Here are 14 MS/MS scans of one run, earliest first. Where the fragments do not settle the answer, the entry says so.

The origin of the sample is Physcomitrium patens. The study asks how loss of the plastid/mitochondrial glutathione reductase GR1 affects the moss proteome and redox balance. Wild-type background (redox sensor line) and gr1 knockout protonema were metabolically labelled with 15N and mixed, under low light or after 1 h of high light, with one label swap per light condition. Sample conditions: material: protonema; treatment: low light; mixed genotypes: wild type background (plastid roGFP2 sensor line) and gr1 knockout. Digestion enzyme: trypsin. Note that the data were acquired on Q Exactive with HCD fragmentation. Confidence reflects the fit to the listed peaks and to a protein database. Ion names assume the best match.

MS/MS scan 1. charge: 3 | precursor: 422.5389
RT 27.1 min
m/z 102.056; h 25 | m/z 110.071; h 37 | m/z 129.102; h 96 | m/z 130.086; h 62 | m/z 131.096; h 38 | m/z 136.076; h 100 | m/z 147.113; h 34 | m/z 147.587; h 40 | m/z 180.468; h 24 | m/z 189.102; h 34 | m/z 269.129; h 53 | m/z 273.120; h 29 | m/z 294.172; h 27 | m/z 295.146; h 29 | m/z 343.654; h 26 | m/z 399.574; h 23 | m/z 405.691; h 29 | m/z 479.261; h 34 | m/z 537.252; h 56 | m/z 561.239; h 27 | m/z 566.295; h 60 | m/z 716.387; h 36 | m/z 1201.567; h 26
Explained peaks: 136.076 -> Imm-Y | 129.102 -> y1-H2O | 130.086 -> y1-NH3 | 566.295 -> y5 | 537.252 -> b5 | 269.129 -> b5++ | 147.587 -> b2++ | 110.071 -> Imm-H | 147.113 -> y1 | 479.261 -> y4 | 273.120 -> int. SGQ | 294.172 -> b2 | 102.056 -> Imm-E
Leading candidate: RHEGGYSGQFK 99%
Modified residues: none; Theoretical neutral mass: 1264.5949 Da; Precursor mass error: -0.0 ppm; Taxon: Physcomitrium patens; Observed mass: 1264.595 Da; Residues whose order the peaks leave open: R1-H2, E3-G5, G8-F10

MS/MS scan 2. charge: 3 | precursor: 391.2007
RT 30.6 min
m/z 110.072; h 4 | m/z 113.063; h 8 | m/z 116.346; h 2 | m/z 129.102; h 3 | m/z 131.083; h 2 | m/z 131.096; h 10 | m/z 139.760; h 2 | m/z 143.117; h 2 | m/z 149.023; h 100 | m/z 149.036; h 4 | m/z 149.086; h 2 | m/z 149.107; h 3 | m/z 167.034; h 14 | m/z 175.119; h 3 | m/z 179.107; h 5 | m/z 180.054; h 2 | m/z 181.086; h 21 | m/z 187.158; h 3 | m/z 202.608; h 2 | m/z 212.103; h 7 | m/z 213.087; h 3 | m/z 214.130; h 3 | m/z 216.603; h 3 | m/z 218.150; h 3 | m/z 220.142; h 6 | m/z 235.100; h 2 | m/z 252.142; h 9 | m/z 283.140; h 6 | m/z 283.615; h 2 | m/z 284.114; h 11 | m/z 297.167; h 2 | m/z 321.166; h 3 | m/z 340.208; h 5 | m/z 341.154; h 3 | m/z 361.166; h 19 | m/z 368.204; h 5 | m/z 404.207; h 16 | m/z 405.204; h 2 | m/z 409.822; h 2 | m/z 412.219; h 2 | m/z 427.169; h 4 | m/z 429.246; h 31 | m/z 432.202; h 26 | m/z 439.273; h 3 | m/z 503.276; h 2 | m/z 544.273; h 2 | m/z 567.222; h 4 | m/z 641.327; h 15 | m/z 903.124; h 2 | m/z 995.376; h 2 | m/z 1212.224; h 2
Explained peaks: 429.246 -> y4 | 432.202 -> b4 | 181.086 -> b3++ | 361.166 -> b3 | 404.207 -> a4 | 641.327 -> y6 | 283.140 -> int. PNA | 368.204 -> b4-CH4SO | 218.150 -> y2 | 216.603 -> b4++ | 129.102 -> y1-H2O | 214.130 -> b2 | 321.166 -> y6++ | 412.219 -> y4-NH3 | 544.273 -> y5 | 297.167 -> b3-CH4SO
Leading candidate: RGM(+15.99)AVPDPNAK 99%
Modified residues: oxidation on M3; Theoretical neutral mass: 1170.5815 Da; Precursor mass error: -1.1 ppm; Taxon: Physcomitrium patens; Observed mass: 1170.580 Da; Residues whose order the peaks leave open: R1-G2, P8-N9, A10-K11

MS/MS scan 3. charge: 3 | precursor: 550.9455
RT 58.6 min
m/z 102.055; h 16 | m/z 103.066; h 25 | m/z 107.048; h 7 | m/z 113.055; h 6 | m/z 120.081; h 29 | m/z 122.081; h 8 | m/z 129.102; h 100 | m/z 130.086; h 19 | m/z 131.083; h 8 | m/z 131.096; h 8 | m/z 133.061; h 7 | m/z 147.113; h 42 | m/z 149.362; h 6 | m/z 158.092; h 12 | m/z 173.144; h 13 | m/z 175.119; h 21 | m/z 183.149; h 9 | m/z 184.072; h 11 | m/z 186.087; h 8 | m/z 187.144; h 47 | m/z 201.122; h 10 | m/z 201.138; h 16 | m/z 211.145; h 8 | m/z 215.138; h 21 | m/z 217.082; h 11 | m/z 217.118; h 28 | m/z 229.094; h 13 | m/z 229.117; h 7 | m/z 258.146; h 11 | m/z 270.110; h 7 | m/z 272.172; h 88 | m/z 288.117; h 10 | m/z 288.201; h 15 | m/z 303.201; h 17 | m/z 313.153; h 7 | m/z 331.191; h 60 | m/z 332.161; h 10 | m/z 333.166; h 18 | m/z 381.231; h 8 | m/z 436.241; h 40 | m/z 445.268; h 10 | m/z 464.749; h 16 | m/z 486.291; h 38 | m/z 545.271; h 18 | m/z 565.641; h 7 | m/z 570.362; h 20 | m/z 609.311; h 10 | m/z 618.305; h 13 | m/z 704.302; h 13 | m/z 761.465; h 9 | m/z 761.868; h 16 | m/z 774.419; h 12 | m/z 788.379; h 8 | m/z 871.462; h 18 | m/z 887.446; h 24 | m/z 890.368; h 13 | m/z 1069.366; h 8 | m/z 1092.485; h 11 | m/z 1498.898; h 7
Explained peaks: 129.102 -> y1-H2O | 147.113 -> y1 | 486.291 -> y4 | 120.081 -> Imm-F | 130.086 -> y1-NH3 | 545.271 -> parent-NH3+++ | 102.055 -> Imm-E | 761.868 -> y13++ | 618.305 -> y10++ | 890.368 -> b8 | 258.146 -> y2-H2O | 609.311 -> y10-H2O++ | 288.117 -> int. TDA | 761.465 -> y6 | 381.231 -> y6++ | 270.110 -> int. TDA-H2O
Leading candidate: KTDATEEDFKPIEK 90%
Modified residues: none; Theoretical neutral mass: 1649.8148 Da; Precursor mass error: -0.1 ppm; Taxon: Physcomitrium patens; Observed mass: 1649.815 Da; Residues whose order the peaks leave open: T2-A4, T5-D8, F9-K10, P11-E13

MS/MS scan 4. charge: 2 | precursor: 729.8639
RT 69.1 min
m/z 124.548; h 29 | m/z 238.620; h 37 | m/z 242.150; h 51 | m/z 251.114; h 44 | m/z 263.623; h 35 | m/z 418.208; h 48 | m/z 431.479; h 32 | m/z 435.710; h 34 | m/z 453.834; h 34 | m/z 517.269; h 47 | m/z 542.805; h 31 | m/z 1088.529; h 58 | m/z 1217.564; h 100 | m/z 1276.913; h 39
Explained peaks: 1217.564 -> y10 | 1088.529 -> y9 | 242.150 -> b2 | 418.208 -> y3 | 517.269 -> y4
Leading candidate: IQEEQSNLVNER 90%
Modified residues: none; Theoretical neutral mass: 1457.7110 Da; Precursor mass error: +1.5 ppm; Taxon: Physcomitrium patens; Observed mass: 1457.713 Da; Residues whose order the peaks leave open: I1-Q2, E4-L8, N10-R12

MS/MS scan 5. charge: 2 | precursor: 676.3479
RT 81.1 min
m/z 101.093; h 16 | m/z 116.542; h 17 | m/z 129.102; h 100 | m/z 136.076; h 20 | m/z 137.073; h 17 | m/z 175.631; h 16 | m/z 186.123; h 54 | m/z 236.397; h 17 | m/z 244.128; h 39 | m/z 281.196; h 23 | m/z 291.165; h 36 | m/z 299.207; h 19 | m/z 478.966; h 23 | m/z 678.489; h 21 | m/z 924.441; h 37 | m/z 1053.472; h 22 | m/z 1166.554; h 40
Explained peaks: 129.102 -> y1-H2O | 186.123 -> b2 | 1166.554 -> y11 | 924.441 -> y9 | 291.165 -> y3 | 281.196 -> b3-H2O | 1053.472 -> y10 | 136.076 -> Imm-Y | 299.207 -> b3
Leading candidate: GKLEDAGNYLSGK 90%
Modified residues: none; Theoretical neutral mass: 1350.6779 Da; Precursor mass error: +2.4 ppm; Observed mass: 1350.681 Da; Residues whose order the peaks leave open: G1-K2, D5-L10, S11-K13

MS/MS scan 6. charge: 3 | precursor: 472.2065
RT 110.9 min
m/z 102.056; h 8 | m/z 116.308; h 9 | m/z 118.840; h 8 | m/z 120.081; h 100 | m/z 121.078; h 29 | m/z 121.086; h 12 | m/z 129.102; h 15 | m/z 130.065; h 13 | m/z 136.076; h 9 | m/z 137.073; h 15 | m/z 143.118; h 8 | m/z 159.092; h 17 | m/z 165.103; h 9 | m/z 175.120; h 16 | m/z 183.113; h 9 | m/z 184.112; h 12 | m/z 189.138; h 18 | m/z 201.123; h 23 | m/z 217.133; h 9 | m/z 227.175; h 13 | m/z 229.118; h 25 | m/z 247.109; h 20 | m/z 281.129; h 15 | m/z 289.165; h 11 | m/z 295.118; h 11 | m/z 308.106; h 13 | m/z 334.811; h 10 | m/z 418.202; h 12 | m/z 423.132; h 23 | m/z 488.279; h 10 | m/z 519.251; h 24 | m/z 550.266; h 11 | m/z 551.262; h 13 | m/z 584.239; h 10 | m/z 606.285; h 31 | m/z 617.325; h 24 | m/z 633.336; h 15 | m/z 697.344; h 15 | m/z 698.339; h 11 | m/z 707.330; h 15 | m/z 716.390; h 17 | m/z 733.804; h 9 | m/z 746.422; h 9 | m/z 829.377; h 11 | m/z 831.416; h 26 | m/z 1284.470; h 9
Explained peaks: 120.081 -> Imm-F | 606.285 -> y5 | 519.251 -> y4 | 423.132 -> b3 | 159.092 -> Imm-W | 175.120 -> y1 | 707.330 -> y6 | 308.106 -> b2 | 418.202 -> y3 | 121.086 -> Imm-F isotope | 289.165 -> y2 | 102.056 -> Imm-E
Leading candidate: FC(+57.02)DWVTSTENR 99%
Modified residues: carbamidomethylation on C2; Theoretical neutral mass: 1413.5983 Da; Precursor mass error: -0.5 ppm; Taxon: Physcomitrium patens; Observed mass: 1413.598 Da; Residues whose order the peaks leave open: F1-C2, W4-V5
Probably co-isolated: LDVEELAR [z=2] - 229.118 -> b2 | 488.279 -> y4 | 617.325 -> y5 | 716.390 -> y6 | 831.416 -> y7

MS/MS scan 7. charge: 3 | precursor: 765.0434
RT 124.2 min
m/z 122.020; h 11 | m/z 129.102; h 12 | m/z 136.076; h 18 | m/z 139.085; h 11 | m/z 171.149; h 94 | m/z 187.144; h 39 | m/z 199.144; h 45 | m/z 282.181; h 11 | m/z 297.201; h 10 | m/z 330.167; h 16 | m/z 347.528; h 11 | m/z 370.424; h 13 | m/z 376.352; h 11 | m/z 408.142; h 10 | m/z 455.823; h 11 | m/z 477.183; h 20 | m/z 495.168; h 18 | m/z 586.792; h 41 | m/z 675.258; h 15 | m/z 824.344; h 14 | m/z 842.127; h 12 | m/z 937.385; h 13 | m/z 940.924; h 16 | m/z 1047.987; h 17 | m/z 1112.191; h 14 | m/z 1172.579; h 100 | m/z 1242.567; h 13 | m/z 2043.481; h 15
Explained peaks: 1172.579 -> y10 | 171.149 -> a2 | 199.144 -> b2 | 586.792 -> y10++ | 136.076 -> Imm-Y | 495.168 -> int. DSYE | 1047.987 -> y18++ | 330.167 -> int. TID | 940.924 -> y16++ | 129.102 -> y1-H2O | 282.181 -> b3-H2O | 408.142 -> int. YED
Leading candidate: VVTIDSYEDVPENDEEALKK 60%
Observed mass: 2292.108 Da

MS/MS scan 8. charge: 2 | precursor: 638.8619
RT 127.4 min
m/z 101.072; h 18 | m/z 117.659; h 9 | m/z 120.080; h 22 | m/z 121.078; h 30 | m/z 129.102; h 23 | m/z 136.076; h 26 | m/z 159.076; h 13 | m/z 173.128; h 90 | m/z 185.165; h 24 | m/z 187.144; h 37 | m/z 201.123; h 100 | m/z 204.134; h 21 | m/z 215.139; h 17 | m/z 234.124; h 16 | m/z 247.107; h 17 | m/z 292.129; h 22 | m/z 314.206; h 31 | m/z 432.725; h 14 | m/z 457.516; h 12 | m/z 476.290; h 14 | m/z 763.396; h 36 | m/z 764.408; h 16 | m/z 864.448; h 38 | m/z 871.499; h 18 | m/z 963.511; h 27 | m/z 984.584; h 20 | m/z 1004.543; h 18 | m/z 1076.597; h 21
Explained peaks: 201.123 -> b2 | 173.128 -> a2 | 864.448 -> y8 | 763.396 -> y7 | 314.206 -> b3 | 963.511 -> y9 | 136.076 -> Imm-Y | 129.102 -> y1-H2O | 1076.597 -> y10 | 204.134 -> y2 | 432.725 -> y8++
Leading candidate: TVIVTPELGYGK 90%
Modified residues: none; Theoretical neutral mass: 1275.7075 Da; Precursor mass error: +1.4 ppm; Observed mass: 1275.709 Da; Residues whose order the peaks leave open: T1-V2, P6-Y10, G11-K12

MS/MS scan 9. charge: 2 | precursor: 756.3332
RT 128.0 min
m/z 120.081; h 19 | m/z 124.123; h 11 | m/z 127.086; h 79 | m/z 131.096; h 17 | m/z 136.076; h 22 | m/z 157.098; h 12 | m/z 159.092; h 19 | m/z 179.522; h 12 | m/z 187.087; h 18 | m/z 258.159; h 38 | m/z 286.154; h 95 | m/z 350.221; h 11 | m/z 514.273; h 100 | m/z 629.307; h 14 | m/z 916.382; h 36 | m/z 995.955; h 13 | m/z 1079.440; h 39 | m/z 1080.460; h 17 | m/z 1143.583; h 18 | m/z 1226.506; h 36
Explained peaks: 514.273 -> y4 | 286.154 -> b2 | 1079.440 -> y9 | 258.159 -> a2 | 1226.506 -> y10 | 916.382 -> y8 | 136.076 -> Imm-Y | 120.081 -> Imm-F | 159.092 -> Imm-W | 629.307 -> y5
Leading candidate: VWFYGDDDPNQR 90%
Modified residues: none; Theoretical neutral mass: 1510.6477 Da; Precursor mass error: +2.7 ppm; Taxon: Physcomitrium patens; Observed mass: 1510.652 Da; Residues whose order the peaks leave open: V1-W2, G5-D7, P9-R12

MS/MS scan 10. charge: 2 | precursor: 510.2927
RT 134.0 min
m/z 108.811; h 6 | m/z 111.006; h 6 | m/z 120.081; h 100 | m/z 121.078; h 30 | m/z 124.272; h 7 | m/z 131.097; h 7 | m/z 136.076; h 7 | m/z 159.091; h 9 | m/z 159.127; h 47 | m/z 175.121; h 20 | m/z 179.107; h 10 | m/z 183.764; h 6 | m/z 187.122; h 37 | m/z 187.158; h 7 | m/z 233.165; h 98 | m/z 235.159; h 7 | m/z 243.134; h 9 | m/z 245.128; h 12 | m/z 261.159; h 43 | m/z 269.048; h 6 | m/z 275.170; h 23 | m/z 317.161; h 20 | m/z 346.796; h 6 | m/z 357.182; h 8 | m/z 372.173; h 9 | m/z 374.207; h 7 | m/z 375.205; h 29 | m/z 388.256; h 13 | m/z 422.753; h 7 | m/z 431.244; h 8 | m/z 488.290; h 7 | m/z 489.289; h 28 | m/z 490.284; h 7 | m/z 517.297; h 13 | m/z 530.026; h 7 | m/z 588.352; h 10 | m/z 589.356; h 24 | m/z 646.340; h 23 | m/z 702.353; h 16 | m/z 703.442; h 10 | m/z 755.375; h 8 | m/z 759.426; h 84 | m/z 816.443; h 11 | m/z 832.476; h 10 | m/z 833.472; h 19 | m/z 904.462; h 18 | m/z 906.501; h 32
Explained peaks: 120.081 -> Imm-F | 233.165 -> a2 | 759.426 -> y7 | 261.159 -> b2 | 906.501 -> y8 | 646.340 -> y6 | 275.170 -> y3 | 388.256 -> y4 | 517.297 -> y5 | 243.134 -> int. LE | 372.173 -> int. LEE
Leading candidate: IFLEELGAK 99%
Modified residues: none; Theoretical neutral mass: 1018.5699 Da; Precursor mass error: +0.9 ppm; Observed mass: 1018.571 Da; Residues whose order the peaks leave open: G7-K9

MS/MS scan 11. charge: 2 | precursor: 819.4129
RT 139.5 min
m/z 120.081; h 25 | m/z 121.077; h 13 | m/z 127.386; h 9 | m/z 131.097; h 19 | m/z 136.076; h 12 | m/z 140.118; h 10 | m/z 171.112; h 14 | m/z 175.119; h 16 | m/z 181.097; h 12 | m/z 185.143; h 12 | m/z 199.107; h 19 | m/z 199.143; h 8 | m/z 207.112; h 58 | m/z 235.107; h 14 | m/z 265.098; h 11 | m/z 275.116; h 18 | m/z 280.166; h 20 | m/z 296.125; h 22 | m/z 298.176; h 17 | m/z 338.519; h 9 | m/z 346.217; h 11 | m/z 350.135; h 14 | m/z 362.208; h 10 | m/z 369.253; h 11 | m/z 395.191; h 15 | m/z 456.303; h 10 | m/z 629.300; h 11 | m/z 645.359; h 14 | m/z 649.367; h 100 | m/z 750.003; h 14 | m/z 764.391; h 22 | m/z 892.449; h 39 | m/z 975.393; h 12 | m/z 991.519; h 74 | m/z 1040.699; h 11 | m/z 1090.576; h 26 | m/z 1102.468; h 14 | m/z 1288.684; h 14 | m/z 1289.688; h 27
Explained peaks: 649.367 -> y5 | 991.519 -> y8 | 207.112 -> a2 | 892.449 -> y7 | 1090.576 -> y9 | 120.081 -> Imm-F | 764.391 -> y6 | 280.166 -> int. PTV-H2O | 199.107 -> int. PT | 298.176 -> int. PTV | 175.119 -> y1 | 235.107 -> b2 | 171.112 -> int. PT-CO | 350.135 -> b3 | 1288.684 -> y11 | 136.076 -> Imm-Y | 181.097 -> int. PT-H2O | 629.300 -> b6-H2O | 199.143 -> int. VV
Leading candidate: SFDPTVVQDPTIYR 99%
Modified residues: none; Theoretical neutral mass: 1636.8097 Da; Precursor mass error: +1.0 ppm; Observed mass: 1636.811 Da; Residues whose order the peaks leave open: S1-F2, P4-T5, P10-Y13

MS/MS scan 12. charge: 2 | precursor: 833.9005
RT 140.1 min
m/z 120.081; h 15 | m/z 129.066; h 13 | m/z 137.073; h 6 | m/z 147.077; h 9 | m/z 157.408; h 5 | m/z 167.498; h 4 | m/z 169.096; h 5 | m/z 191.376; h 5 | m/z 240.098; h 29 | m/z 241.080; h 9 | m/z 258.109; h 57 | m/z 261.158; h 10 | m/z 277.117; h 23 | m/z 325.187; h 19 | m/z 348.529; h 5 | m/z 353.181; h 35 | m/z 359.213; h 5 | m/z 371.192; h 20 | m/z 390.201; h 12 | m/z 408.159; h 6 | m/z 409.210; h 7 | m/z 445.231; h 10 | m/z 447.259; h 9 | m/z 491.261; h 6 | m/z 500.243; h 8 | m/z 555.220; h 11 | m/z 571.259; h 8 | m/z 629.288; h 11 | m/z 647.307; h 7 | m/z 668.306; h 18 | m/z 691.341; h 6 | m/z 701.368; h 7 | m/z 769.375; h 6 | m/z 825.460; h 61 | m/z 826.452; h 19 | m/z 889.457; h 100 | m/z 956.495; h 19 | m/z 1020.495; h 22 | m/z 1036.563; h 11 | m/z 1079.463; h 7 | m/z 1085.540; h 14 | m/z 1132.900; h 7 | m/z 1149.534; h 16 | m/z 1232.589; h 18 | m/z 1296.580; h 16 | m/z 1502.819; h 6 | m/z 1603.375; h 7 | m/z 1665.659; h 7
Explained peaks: 889.457 -> y9 | 825.460 -> y9-CH4SO | 258.109 -> b2 | 353.181 -> b3-H2O | 240.098 -> b2-H2O | 277.117 -> int. FE | 1020.495 -> y10 | 371.192 -> b3 | 956.495 -> y10-CH4SO | 1149.534 -> y11 | 120.081 -> Imm-F | 1085.540 -> y11-CH4SO | 129.066 -> int. GA | 390.201 -> int. IFE | 629.288 -> b5-H2O | 445.231 -> y9++ | 261.158 -> int. IF | 241.080 -> b2-NH3 | 500.243 -> b4-H2O | 647.307 -> b5 | 408.159 -> int. FEM | 769.375 -> y14++
Leading candidate: EQIFEMPTGGAAIM(+15.99)R 90%
Modified residues: oxidation on M14; Theoretical neutral mass: 1665.7855 Da; Precursor mass error: +0.6 ppm; Observed mass: 1665.786 Da; Residues whose order the peaks leave open: P7-R15

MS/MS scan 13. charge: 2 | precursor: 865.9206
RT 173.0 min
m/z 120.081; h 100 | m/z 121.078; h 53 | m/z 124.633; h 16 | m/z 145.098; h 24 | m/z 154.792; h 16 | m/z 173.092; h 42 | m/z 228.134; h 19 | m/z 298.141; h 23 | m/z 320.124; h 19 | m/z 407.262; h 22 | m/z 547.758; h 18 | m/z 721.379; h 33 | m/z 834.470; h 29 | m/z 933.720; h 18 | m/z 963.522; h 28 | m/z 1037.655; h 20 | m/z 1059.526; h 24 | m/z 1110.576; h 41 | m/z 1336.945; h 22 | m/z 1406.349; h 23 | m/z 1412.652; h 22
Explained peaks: 120.081 -> Imm-F | 173.092 -> b2 | 1110.576 -> y9 | 721.379 -> y6 | 834.470 -> y7 | 963.522 -> y8 | 145.098 -> a2 | 407.262 -> y3 | 320.124 -> int. FGD
Leading candidate: TAFGDEFEIGEQIFK 90%
Modified residues: none; Theoretical neutral mass: 1729.8199 Da; Precursor mass error: +3.9 ppm; Taxon: Physcomitrium patens; Observed mass: 1729.827 Da; Residues whose order the peaks leave open: T1-A2, F3-E6, G10-Q12, I13-K15

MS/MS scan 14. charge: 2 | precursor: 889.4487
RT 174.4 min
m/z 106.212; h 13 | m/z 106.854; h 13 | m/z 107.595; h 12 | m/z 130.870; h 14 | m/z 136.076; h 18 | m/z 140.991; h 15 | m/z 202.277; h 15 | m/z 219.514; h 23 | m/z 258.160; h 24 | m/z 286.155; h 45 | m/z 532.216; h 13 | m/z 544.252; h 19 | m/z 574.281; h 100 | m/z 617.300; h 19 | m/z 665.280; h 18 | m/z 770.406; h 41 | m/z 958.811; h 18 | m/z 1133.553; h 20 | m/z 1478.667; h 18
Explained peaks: 574.281 -> y6 | 286.155 -> b2 | 770.406 -> y8 | 258.160 -> a2 | 136.076 -> Imm-Y | 532.216 -> b4
Leading candidate: VWMDLYSLPVPGTDGK 90%
Modified residues: none; Theoretical neutral mass: 1776.8757 Da; Precursor mass error: +4.0 ppm; Taxon: Physcomitrium patens; Observed mass: 1776.883 Da; Residues whose order the peaks leave open: V1-W2, M3-D4, L5-L8, P9-V10, P11-K16